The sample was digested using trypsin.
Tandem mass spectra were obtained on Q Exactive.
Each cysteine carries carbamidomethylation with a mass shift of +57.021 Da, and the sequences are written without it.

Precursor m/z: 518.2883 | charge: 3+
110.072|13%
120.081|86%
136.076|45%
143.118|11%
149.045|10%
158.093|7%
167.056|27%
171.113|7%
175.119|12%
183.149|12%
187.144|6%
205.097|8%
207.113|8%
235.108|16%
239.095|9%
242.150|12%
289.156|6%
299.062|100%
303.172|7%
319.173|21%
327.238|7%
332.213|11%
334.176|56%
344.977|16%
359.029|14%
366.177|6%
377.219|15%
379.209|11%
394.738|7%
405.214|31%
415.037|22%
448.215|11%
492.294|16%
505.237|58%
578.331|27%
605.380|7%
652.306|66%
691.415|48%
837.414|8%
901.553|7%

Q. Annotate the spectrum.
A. y1 (175.12), y3 (319.17), y4 (448.22), y5 (505.24), y6 (652.31), b5 (578.33), b6 (691.42), b7++ (394.74), b8 (901.55), y1-NH3 (158.09), int FG (205.10), int VHE (366.18), imm(H) (110.07), imm(F) (120.08)

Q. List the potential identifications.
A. LVVHEIPIFGEGSR, probability 99%

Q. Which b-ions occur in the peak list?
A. b5, b6, b7 and b8.

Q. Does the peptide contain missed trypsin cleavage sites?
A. Missed cleavages: none.

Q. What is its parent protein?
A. DSBA oxidoreductase (Pden_3792, A1B8L4), residues 86 to 99.

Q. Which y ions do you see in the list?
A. y1, y3, y4, y5 and y6.